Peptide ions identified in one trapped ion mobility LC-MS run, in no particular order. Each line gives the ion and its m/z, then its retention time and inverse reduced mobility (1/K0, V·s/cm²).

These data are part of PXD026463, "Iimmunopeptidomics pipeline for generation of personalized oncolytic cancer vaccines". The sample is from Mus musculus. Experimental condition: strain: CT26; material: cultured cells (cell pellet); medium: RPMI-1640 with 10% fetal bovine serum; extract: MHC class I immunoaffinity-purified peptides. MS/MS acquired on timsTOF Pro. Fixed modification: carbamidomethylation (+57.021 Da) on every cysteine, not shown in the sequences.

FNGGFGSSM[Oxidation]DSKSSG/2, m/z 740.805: 11.6 min, 1/K0 1.010
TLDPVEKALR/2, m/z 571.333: 15.1 min, 1/K0 0.953
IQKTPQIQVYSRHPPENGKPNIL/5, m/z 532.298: 15.4 min, 1/K0 0.906
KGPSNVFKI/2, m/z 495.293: 13.9 min, 1/K0 0.839
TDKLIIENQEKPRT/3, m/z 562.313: 11.3 min, 1/K0 0.888
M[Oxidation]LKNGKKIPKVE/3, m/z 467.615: 3.5 min, 1/K0 0.820
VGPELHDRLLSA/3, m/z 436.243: 17.1 min, 1/K0 0.732
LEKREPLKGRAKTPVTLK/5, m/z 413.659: 9.5 min, 1/K0 0.777
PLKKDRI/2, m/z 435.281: 9.5 min, 1/K0 0.832
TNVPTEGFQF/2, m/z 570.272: 24.5 min, 1/K0 0.882
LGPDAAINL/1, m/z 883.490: 23.8 min, 1/K0 1.230
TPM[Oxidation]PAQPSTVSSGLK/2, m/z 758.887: 13.5 min, 1/K0 1.084
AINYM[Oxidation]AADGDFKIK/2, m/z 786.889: 16.9 min, 1/K0 1.115
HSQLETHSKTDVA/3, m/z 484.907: 3.4 min, 1/K0 0.823
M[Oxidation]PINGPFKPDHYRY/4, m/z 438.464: 14.6 min, 1/K0 0.802
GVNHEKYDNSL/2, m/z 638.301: 9.8 min, 1/K0 0.975
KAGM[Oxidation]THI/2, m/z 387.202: 2.1 min, 1/K0 0.772
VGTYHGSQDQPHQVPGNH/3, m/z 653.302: 10.7 min, 1/K0 0.911
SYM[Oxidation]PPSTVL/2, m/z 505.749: 20.3 min, 1/K0 0.856
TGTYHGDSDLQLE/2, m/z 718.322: 15.7 min, 1/K0 0.989
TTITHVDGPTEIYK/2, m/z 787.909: 15.1 min, 1/K0 1.083
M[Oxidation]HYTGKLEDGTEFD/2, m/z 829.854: 14.2 min, 1/K0 1.083
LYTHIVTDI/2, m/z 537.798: 20.2 min, 1/K0 0.894
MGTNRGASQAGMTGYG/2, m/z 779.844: 12.0 min, 1/K0 1.037
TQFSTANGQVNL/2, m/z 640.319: 19.8 min, 1/K0 0.955
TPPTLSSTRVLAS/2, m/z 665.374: 17.1 min, 1/K0 0.986
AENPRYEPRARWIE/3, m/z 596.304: 14.5 min, 1/K0 0.883
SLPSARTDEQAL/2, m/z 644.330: 14.8 min, 1/K0 0.970
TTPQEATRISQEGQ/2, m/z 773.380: 12.0 min, 1/K0 1.027
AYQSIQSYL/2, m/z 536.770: 23.4 min, 1/K0 0.897
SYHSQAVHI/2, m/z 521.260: 10.3 min, 1/K0 0.867
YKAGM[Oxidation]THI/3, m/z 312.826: 1.9 min, 1/K0 0.712
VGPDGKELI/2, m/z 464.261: 16.6 min, 1/K0 0.829
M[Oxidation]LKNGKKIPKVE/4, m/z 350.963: 3.4 min, 1/K0 0.712
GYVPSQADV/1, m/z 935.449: 17.1 min, 1/K0 1.107
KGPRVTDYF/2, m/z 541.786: 15.7 min, 1/K0 0.881